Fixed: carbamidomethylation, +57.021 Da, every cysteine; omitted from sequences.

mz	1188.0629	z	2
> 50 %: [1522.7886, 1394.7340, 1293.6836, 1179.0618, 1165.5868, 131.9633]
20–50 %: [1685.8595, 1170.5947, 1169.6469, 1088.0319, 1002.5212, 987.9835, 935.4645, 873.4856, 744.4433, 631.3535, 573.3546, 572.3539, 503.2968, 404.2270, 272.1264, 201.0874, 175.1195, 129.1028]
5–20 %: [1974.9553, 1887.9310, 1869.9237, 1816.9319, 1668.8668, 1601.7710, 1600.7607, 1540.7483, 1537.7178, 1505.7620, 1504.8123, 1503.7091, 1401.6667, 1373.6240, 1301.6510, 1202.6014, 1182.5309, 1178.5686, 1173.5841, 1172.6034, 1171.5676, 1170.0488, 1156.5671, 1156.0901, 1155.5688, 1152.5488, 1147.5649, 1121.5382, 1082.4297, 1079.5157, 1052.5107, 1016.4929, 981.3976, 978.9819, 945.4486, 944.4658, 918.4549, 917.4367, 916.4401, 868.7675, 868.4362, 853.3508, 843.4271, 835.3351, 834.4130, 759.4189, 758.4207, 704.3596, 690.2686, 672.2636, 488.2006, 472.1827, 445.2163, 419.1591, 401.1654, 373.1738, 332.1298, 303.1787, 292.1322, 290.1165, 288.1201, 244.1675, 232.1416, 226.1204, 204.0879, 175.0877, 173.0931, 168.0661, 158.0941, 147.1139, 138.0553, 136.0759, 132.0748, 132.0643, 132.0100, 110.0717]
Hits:
  AEAESW[Oxidation]YQTKYEELQVTAGR | 90%
Modified residues: oxidation on W6 | Molecular formula: C104H155N27O37 | Calculated mass: 2374.1077 Da | Bond coverage: 19 of 19 | Order not fixed by the main ion series: none
Peaks accounted for:
1165.5868	y10+
1394.7340	y12+
1179.0618	p-H2O++
1522.7886	y13+
1293.6836	y11+
1002.5212	y9+
201.0874	b2+
404.2270	y4+
175.1195	y1+
1685.8595	y14+
935.4645	y15-H2O++
987.9835	y16++
744.4433	y7+
631.3535	y6+
873.4856	y8+
272.1264	b3+
1088.0319	y18++
503.2968	y5+
232.1416	y2+
303.1787	y3+
136.0759	Y immonium
843.4271	y14++
1052.5107	y17++
1505.7620	y13-NH3+
944.4658	y15++
401.1654	b4+
690.2686	b6+
290.1165	SW[Oxidation] internal
1974.9553	y16+
853.3508	b7+
1887.9310	y15+
1373.6240	b11+
978.9819	y16-H2O++
173.0931	a2+
288.1201	AES internal
1152.5488	y19++
835.3351	b7-H2O+
672.2636	b6-H2O+
1869.9237	y15-H2O+
1079.5157	y18-NH3++
158.0941	y1-NH3+
488.2006	b5+
981.3976	b8+
373.1738	a4+
1147.5649	y10-H2O+
292.1322	YQ internal
419.1591	ESW[Oxidation] internal

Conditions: The sample was taken from Homo sapiens. Conditions of this sample: material: integrin adhesion complexes from keratinocytes; time: 72 h culture; extract: DTBP-crosslinked integrin adhesion complex isolation, in-gel trypsin digestion. The digesting enzyme was trypsin. Spectra from Q Exactive HF.